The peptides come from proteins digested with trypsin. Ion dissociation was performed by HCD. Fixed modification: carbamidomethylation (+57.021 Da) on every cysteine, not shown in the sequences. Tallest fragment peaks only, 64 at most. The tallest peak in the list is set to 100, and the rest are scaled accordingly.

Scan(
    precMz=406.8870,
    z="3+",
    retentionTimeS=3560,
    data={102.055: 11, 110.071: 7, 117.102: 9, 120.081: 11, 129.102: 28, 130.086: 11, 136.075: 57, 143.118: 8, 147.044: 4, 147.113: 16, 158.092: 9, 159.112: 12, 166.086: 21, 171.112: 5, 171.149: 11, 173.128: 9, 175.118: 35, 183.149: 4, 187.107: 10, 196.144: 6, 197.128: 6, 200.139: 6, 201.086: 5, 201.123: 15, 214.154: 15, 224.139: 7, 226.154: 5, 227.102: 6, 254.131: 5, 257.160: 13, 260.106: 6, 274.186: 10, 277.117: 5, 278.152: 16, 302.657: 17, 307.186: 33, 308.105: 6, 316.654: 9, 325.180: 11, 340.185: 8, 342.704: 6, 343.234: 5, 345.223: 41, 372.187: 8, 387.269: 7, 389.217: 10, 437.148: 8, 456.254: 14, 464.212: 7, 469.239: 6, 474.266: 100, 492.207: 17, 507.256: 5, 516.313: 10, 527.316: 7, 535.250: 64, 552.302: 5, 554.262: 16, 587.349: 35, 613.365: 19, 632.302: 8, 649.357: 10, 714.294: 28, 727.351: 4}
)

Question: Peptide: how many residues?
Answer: A total of 11 residues.

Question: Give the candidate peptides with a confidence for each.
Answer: AKGDYPLEAVR
Match probability: 0.99

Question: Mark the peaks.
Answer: y4 474.266, b5 535.250, imm. Y 136.075, y3 345.223, y1 175.118, y5 587.349, y4-H2O 456.254, b3 257.160, b3-H2O^2 120.081, imm. E 102.055, y2 274.186, y1-NH3 158.092, b6^2 316.654, int(PLE) 340.185, int(AV-CO) 143.118, b6 632.302, b4 372.187, int(KGDY) 464.212, y6^2 342.704, b2 200.139, int(EA) 201.086, a5 507.256, int(AV) 171.112

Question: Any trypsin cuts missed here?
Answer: Count: 1. Location: after K2.

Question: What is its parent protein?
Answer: Pyruvate kinase PKM (PKM, P14618), residues 366 to 376.